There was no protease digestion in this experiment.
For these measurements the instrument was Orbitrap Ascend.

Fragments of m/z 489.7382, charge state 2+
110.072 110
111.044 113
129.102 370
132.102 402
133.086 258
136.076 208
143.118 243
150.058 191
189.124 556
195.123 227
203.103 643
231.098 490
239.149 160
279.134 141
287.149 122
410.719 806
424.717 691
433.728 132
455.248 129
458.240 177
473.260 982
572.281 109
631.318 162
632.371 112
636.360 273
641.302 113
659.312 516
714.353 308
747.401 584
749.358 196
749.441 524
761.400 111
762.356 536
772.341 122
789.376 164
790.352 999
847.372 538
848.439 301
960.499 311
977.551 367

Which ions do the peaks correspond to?
y1 132.102
y2 189.124
b2 231.098
b4 458.240
b5 572.281
b6 659.312
b7 790.352
b8 847.372
b6-H2O 641.302
b7-H2O 772.341
a2 203.103
a6 631.318
a7 762.356

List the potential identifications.
TERANSMGL
ID confidence: 99%
Probably mixed in: TELTTKSSL, charge 2, m/z 490.27; its peaks: y6 636.360, y7 749.441, b7 761.400, b8 848.439